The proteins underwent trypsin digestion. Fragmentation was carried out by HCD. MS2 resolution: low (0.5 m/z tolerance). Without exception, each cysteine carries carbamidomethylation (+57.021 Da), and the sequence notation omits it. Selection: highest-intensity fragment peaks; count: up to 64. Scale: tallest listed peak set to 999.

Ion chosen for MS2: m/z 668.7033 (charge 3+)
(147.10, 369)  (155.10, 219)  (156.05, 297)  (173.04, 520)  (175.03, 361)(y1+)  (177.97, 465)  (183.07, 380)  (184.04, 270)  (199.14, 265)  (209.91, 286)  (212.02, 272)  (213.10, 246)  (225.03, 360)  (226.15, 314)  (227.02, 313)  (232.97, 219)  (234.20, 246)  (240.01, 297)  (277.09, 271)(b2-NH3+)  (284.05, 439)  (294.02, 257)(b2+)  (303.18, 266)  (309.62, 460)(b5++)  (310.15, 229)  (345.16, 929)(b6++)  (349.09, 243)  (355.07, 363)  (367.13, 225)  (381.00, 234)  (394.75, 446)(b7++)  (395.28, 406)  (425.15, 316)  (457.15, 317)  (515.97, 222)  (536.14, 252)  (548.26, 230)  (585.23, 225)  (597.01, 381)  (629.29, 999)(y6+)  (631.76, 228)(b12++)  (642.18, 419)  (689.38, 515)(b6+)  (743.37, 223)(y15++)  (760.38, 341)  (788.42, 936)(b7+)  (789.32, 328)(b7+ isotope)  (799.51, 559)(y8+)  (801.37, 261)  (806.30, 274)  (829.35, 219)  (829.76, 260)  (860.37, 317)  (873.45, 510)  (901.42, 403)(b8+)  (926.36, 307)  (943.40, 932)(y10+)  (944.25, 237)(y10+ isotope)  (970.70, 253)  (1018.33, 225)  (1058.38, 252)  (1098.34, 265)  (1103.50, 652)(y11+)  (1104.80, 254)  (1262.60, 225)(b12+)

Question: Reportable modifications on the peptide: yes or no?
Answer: No, none.

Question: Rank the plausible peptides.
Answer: HRPQVAVICGSGLGGLINR
Confidence in the match: near certain
Alternative assignments: nothing close

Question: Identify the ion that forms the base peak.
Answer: The ion observed at m/z 629.29 is y6+. It represents the last 6 residues (GGLINR), charge 1+.

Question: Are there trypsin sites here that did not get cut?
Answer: Zero.

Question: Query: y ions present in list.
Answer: y1, y6, y8, y10, y11 and y15.

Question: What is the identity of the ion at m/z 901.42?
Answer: The ion observed at m/z 901.42 is b8+. It represents the first 8 residues (HRPQVAVI), charge 1+.